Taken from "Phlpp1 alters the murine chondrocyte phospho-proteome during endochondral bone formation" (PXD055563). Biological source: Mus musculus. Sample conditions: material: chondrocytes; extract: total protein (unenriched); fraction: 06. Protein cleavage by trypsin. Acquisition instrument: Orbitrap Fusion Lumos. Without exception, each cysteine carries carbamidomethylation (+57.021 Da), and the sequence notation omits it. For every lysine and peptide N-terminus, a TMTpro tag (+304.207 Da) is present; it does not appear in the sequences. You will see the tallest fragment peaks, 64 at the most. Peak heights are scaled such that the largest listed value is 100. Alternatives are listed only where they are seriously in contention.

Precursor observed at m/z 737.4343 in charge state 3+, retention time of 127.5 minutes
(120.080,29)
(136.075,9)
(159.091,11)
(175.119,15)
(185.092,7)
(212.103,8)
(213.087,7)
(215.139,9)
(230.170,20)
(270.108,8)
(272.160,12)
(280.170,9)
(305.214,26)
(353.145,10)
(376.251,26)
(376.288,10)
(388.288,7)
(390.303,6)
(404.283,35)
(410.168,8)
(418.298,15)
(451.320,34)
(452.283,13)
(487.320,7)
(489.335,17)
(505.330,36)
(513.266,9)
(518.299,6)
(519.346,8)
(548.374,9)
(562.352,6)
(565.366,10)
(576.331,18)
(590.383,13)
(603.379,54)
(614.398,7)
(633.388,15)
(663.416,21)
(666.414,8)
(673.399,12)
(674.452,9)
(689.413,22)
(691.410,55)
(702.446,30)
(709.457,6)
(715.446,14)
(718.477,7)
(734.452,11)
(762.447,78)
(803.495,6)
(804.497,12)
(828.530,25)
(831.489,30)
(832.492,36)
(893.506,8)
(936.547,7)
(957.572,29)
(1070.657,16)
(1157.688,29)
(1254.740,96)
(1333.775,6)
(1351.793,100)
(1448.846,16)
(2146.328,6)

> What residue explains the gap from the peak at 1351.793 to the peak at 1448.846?
The match is proline (P): gap 97.053, residue mass 97.053.

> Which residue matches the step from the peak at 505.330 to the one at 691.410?
The spacing of 186.080 matches tryptophan (W), whose residue mass is 186.079.

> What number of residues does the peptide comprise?
Residues: 17.

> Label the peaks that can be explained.
| m/z | ion |
|---|---|
| 1351.79 | y12 |
| 1254.74 | y11 |
| 762.45 | b4 |
| 691.41 | b3 |
| 505.33 | b2 |
| 404.28 | b1 |
| 957.57 | y8 |
| 1157.69 | y10 |
| 305.21 | intact tag |
| 828.53 | y7 |
| 663.42 | a3 |
| 1448.85 | y13 |
| 1070.66 | y9 |
| 175.12 | y1 |
| 715.45 | y6 |
| 673.40 | b3-18 |
| 159.09 | Imm-W |
| 734.45 | a4 |
| 376.29 | a1 |
| 215.14 | LT internal |
| 614.40 | y5 |
| 185.09 | PS internal |
| 487.32 | b2-18 |
| 1333.78 | y12-18 |

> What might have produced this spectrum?
VTWAPPPSIELTNLLVR, 0.99

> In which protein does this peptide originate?
Fibronectin (Fn1, P11276), residues 1375 to 1391.

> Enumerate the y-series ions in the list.
y1, y5, y6, y7, y8, y9, y10, y11, y12 and y13.